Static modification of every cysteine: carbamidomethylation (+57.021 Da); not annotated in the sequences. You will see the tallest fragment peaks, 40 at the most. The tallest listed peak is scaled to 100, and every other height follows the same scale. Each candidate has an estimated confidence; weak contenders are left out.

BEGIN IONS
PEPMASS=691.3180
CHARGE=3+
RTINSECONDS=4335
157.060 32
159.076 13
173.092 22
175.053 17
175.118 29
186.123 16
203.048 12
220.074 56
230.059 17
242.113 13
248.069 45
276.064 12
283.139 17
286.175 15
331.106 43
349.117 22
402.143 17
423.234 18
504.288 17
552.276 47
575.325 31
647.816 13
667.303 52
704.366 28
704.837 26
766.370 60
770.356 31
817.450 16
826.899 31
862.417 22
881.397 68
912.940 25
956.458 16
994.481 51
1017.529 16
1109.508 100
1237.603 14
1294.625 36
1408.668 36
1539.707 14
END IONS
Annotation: 175.118 is y1 +R; 423.234 is y3 +TF; 552.276 is y4 +E; 667.303 is y5 +D; 766.370 is y6 +V; 881.397 is y7 +D; 994.481 is y8 +L; 1109.508 is y9 +D; 1237.603 is y10 +K; 1294.625 is y11 +G; 647.816 is y11++; 1408.668 is y12 +N; 704.837 is y12++; 1539.707 is y13 +M; 770.356 is y13++; 826.899 is y14++ +L; 862.417 is y15++ +A; 912.940 is y16++ +T; 956.458 is y17++ +S; 248.069 is b2 +CS; 349.117 is b3 +T; 230.059 is b2-H2O; 331.106 is b3-H2O; 402.143 is b4-H2O; 220.074 is a2; 173.092 is internal TA; 186.123 is internal GK; 286.175 is internal TAL
Top hit: CSTALMNGKDLDVDETFR (secure)
PTMs: only the fixed ones
Molecular formula: C85H138N24O32S2
Precursor error: -1.4 ppm
Bond coverage: 16 of 17
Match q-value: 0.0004
From protein: Sodium/potassium-transporting ATPase subunit alpha (A4LAB2)
Order not shown by the fragments: T16-F17

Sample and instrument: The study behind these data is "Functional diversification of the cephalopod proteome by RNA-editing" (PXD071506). The study's record names Homo sapiens and Doryteuthis pealeii. The peptides result from digestion with trypsin. MS2 spectra: HCD, acquired on Orbitrap Exploris 480.